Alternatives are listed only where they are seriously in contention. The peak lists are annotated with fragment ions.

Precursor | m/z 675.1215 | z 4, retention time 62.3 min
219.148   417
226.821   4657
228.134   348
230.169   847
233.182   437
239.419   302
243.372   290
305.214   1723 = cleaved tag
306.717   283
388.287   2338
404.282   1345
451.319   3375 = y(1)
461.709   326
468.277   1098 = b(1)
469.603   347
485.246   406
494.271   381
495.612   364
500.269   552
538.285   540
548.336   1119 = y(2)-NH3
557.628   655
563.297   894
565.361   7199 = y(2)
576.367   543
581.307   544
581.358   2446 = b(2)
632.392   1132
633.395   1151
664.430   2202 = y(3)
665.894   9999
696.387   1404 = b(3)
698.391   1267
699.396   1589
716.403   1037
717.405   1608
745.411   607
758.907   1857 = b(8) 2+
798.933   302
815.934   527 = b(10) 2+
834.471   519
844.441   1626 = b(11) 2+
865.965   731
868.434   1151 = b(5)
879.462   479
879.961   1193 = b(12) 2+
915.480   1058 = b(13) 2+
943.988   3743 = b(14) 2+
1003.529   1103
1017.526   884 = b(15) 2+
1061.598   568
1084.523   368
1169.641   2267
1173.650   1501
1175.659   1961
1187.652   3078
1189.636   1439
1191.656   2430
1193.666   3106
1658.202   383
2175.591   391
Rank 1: (+304.21)-YIN(+0.98)GDTDK(+304.21)GGGAAGFVNK(+304.21) (99%)
Monoisotopic mass: 2696.4591 Da; Error: -0.8 ppm; Bond coverage: 13 of 17; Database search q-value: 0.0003; Protein match: FHA domain-containing protein (Bd0472, Q6MQJ4); Species: Bdellovibrio bacteriovorus

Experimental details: The proteins were cleaved with trypsin. Data acquired on Orbitrap Fusion Lumos.